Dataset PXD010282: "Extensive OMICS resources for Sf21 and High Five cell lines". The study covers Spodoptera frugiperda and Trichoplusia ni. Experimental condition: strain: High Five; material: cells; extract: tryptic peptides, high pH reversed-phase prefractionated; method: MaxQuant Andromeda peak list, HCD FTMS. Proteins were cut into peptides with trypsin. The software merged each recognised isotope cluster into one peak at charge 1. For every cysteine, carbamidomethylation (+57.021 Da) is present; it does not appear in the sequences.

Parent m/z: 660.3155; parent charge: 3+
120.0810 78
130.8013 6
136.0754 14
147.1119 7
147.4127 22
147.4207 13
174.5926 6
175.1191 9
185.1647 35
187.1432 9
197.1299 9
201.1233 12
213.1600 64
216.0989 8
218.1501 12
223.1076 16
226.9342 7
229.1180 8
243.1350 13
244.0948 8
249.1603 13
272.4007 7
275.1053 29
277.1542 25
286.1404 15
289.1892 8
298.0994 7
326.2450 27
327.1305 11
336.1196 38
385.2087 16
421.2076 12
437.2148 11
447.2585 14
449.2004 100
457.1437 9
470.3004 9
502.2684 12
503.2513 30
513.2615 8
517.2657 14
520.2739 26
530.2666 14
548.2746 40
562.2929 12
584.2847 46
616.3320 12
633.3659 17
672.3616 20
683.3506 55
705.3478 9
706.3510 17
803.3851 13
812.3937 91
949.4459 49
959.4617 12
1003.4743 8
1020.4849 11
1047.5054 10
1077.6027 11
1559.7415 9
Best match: HDIAFVEFANEMQSAAAK, 99%
Modifications: none | Molecular formula: C87H131N23O28S | Monoisotopic mass: 1977.9255 Da | Precursor error: -0.4 ppm | Matched intensity: 34% | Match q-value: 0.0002 | Measured neutral mass: 1977.925 Da
Peaks accounted for: 120.0810 F immonium; 147.1119 y1; 201.1233 y2-NH3; 218.1501 y2; 289.1892 y3; 437.2148 b4; 447.2585 y5; 584.2847 b5; 683.3506 b6; 706.3510 y7; 812.3937 b7; 949.4459 y9; 959.4617 b8; 1020.4849 y10